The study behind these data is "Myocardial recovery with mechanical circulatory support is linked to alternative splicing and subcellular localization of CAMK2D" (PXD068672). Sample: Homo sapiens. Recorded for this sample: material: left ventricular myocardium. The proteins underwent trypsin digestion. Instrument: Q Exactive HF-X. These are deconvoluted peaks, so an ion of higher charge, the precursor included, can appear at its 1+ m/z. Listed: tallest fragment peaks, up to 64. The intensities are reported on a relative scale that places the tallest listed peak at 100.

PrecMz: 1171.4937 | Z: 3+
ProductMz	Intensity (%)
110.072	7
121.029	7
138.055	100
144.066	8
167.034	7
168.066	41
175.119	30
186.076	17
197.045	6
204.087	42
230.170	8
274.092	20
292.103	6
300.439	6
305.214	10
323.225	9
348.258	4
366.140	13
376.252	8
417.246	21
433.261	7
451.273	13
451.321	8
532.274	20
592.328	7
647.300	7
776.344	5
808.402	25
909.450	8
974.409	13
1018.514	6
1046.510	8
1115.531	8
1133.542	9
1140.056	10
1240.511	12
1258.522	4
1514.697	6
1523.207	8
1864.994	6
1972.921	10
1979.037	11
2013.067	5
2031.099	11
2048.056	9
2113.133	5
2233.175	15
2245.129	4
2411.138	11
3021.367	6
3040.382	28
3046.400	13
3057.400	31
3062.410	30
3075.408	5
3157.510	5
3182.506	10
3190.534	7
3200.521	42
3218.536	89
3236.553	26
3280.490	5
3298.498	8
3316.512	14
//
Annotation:
  110.072 imm. H
  175.119 y1
  305.214 cleaved tag
  348.258 a1
  376.252 b1
  417.246 y3
  532.274 y4
  592.328 b3
  647.300 y5
  776.344 y6
  808.402 b5
  909.450 b6
  974.409 y8-98
  1018.514 a7
  1046.510 b7
  1115.531 b8-18
  1133.542 b8
  1864.994 b12
  1979.037 b13
  2048.056 b14-98
Interpretation: [TMTpro]-ASETDTHSIGEK[TMTpro]NS[Phospho]S[Phospho]QS[Phospho]EEDDIER
Certainty: high, 95%
Theoretical neutral mass: 3511.4563 Da
Precursor mass error: +0.8 ppm
Intensity explained: 23%
Bond coverage: 13 of 23
From protein: BCL2/adenovirus E1B 19 kDa protein-interacting protein 3 (BNIP3, Q12983)
Protein's organism: Homo sapiens
Residues the ladder does not order: S2-E3, T4-D5, I9-K12, S14-E18, I22-E23